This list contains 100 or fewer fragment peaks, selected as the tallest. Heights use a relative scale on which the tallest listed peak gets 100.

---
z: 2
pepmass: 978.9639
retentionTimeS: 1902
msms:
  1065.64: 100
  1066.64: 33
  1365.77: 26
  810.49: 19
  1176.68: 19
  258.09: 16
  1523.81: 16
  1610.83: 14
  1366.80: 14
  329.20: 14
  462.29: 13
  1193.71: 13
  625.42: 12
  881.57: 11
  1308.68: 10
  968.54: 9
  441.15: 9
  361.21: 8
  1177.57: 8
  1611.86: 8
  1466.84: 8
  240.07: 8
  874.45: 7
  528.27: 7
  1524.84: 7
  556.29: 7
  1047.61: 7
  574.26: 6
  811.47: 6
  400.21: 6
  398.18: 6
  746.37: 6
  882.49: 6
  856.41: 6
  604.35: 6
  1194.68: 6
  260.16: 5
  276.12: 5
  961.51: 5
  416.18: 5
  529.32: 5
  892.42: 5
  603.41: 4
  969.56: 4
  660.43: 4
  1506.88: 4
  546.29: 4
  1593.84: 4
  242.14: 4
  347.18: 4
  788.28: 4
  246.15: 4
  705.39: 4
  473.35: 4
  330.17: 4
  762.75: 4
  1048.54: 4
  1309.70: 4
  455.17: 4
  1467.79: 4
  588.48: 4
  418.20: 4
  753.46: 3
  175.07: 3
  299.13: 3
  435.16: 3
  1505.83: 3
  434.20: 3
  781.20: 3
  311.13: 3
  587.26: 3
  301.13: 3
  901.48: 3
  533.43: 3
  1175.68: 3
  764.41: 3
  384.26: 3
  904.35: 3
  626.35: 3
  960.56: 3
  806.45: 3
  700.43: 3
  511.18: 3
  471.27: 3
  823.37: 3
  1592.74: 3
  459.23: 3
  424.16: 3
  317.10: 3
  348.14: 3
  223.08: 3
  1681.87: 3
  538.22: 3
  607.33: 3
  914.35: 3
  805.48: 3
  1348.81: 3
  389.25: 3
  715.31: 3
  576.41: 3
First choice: SSTASGTGDQPSAGQYTTLK (prob. 0.99)
Molecular formula: C80H129N23O34
Calculated mass: 1955.9072 Da
Precursor error: +3.1 ppm
Source protein: Uncharacterized protein (Tb08.5H5.480, Q57UJ2)
Taxon: Trypanosoma brucei
Observed mass: 1955.913 Da
Order taken from the database: L19-K20
Peak identities: 175.07 is b(2), 258.09 is b(3)-H2O, 260.16 is y(2), 276.12 is b(3), 329.20 is b(4)-H2O, 347.18 is b(4), 361.21 is y(3), 416.18 is b(5)-H2O, 434.20 is b(5), 462.29 is y(4), 473.35 is b(6)-H2O, 533.43 is y(10)^2, 574.26 is b(7)-H2O, 607.33 is y(5)-H2O, 625.42 is y(5), 626.35 is y(5) iso1, 746.37 is b(9)-H2O, 753.46 is y(6), 764.41 is b(9), 810.49 is y(7), 811.47 is y(7) iso1, 874.45 is b(10)-H2O, 881.57 is y(8), 882.49 is y(8) iso1, 892.42 is b(10), 961.51 is a(11), 968.54 is y(9), 969.56 is y(9) iso1, 1047.61 is y(10)-H2O, 1065.64 is y(10), 1066.64 is y(10) iso1, 1175.68 is y(11)-H2O, 1176.68 is y(11)-NH3, 1177.57 is y(11)-NH3 iso1, 1193.71 is y(11), 1194.68 is y(11) iso1, 1308.68 is y(12), 1309.70 is y(12) iso1, 1365.77 is y(13), 1366.80 is y(13) iso1, 1466.84 is y(14), 1505.83 is y(15)-H2O, 1523.81 is y(15), 1524.84 is y(15) iso1, 1592.74 is y(16)-H2O, 1593.84 is y(16)-NH3, 1610.83 is y(16), 1611.86 is y(16) iso1, 1681.87 is y(17)

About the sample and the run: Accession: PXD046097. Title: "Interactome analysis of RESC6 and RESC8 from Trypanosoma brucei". The sample under study is from Trypanosoma brucei. Sample details: strain: procyclic form 29-13; material: mitochondrial extract; extract: streptavidin pulldown of biotinylated proteins; genotype: RESC6-TurboID, RESC14 RNAi. The proteins underwent trypsin digestion. Tandem mass spectra were obtained on Orbitrap Fusion Lumos by means of HCD fragmentation. Fragment masses are of low resolution, good to about 0.5 m/z.